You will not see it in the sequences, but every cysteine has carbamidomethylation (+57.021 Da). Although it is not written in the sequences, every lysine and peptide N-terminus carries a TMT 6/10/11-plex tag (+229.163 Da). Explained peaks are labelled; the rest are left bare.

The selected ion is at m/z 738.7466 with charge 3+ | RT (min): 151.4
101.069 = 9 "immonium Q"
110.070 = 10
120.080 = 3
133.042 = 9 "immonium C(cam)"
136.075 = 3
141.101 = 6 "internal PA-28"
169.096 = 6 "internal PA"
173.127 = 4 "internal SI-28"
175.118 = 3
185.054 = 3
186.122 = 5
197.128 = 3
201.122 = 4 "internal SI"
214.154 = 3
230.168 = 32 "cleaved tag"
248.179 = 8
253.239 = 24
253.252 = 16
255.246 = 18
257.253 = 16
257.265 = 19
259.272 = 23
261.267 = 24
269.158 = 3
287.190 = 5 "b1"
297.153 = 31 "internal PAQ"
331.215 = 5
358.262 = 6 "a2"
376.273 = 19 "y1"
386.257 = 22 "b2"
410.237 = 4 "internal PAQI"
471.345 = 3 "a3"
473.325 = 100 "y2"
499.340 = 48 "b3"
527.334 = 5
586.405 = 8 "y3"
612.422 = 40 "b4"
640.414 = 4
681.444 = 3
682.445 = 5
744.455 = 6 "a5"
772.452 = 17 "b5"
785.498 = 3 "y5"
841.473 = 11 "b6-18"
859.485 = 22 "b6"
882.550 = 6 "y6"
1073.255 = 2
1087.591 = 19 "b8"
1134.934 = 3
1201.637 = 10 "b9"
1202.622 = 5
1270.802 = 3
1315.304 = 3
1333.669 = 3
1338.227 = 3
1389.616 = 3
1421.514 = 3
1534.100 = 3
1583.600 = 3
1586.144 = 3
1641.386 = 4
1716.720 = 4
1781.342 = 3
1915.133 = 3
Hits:
#1 GVLICSIDNMPAQIPK (confidence 99%)
Calculated monoisotopic mass: 2213.2318 Da
Matched intensity: 64%
Bonds covered: 13 of 15
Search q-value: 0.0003
Protein match: Alpha-aminoadipic semialdehyde synthase (MGAL_10B066586, A0A8B6BGG4)
Residues whose order the peaks leave open: I7-D8, A12-Q13

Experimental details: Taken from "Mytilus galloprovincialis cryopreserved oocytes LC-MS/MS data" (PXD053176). The biological source of the sample is Mytilus galloprovincialis. Recorded for this sample: material: oocytes; multiplexed conditions: seawater control, DMSO 1.5 M, ethylene glycol 1.5 M, each cryoprotectant with flash freezing or monitored slow freezing; fraction: 7. Proteolytic enzyme: trypsin. Acquisition instrument: LTQ Orbitrap Elite.